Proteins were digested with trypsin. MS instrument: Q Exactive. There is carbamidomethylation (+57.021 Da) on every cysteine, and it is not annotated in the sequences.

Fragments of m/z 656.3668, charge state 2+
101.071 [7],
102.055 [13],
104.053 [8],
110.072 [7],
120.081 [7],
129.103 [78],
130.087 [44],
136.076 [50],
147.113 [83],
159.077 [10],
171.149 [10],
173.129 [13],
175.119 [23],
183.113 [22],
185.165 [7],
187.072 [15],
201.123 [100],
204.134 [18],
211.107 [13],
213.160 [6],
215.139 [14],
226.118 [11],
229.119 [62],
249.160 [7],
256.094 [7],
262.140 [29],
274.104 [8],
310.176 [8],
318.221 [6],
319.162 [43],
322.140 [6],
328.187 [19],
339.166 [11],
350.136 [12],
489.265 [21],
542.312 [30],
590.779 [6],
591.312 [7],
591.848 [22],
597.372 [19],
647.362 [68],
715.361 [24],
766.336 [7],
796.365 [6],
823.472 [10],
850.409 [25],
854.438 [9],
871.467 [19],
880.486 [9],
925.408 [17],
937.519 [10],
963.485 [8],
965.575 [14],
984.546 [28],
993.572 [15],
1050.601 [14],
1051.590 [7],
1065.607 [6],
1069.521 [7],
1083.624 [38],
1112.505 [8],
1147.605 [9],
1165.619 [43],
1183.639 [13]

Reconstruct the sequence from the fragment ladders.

The precursor ion (m/z 656.3668, charge 2+) has a neutral mass of 1310.719 Da.

The y ions, taken from the C-terminus, build up from water plus a proton (19.018):
y1 147.113: +128.095 = K
y2 262.140: +115.027 = D
y3 319.162: +57.022 = G
y5 489.265: +170.103 = possibly A + V, or G + L/I (order not shown)
y7 715.361: +226.096 = possibly E + P (order not shown)
y8 871.467: +156.106 = R
y9 984.546: +113.079 = L/I
y10 1083.624: +99.078 = V
Interval from the last y ion to the full peptide (MH+): 228.10 = possibly D + L/I, or E + V, or M + P, or N + N (order not shown)

b series (read from the N-terminus; start 1.007, a proton):
b2 229.119: +228.112 = possibly D + L/I, or E + V, or M + P (order not shown)
b3 328.187: +99.068 = V
b5 597.372: +269.185 = possibly L/I + R (order not shown)
b7 823.472: +226.100 = possibly E + P (order not shown)
b8 880.486: +57.014 = G
b9 993.572: +113.086 = L/I
b10 1050.601: +57.029 = G
b11 1165.619: +115.018 = D
Spacing between the final b ion and MH+ minus water: 128.10 = K

Together the steps give [228.112]VLR[226.100]GLGDK, with each open stretch written as its mass. L = Leu or Ile.

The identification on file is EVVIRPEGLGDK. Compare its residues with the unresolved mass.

- EV: calculated 228.111, observed 228.112
- PE: calculated 226.095, observed 226.100
The peptide's calculated mass is 1310.719 Da.

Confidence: 0.99
Ions assigned: 147.113 y1+, 262.140 y2+, 319.162 y3+, 489.265 y5+, 715.361 y7+, 871.467 y8+, 984.546 y9+, 1083.624 y10+, 542.312 y10++, 591.848 y11++, 229.119 b2+, 328.187 b3+, 597.372 b5+, 823.472 b7+, 880.486 b8+, 993.572 b9+, 1050.601 b10+, 1165.619 b11+, 129.103 y1-H2O+, 130.087 y1-NH3+, 854.438 y8-NH3+, 1065.607 y10-H2O+, 211.107 b2-H2O+, 310.176 b3-H2O+, 1147.605 b11-H2O+, 102.055 a1+, 201.123 a2+, 965.575 a9+, 647.362 precursor-H2O++, 159.077 internal EG-CO, 185.165 internal VI-CO, 187.072 internal EG, 213.160 internal VI